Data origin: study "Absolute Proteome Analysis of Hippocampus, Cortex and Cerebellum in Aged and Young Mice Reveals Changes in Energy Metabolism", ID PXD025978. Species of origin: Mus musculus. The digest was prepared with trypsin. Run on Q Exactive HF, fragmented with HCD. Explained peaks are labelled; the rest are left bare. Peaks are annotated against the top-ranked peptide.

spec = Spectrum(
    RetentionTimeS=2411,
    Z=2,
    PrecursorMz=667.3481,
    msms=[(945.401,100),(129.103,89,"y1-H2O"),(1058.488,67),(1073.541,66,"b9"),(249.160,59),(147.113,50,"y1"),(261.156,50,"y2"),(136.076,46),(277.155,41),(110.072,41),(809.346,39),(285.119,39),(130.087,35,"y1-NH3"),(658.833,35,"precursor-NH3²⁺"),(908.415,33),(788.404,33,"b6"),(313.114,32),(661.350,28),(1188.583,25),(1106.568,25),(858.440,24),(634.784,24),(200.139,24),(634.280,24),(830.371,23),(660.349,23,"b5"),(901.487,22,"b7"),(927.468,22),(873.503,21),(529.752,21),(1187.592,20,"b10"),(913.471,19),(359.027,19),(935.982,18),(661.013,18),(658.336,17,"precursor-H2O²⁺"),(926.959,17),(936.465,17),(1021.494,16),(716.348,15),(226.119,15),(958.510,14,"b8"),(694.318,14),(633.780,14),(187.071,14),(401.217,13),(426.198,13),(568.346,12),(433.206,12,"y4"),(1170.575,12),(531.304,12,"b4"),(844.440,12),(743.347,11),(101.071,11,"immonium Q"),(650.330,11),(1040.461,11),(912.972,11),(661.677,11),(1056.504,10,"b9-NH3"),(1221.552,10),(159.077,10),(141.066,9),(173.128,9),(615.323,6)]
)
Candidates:
1. RFQVEQIGDNK: confident
Formula: C57H92N18O19; Monoisotopic mass: 1332.6786 Da; Precursor mass error: +2.3 ppm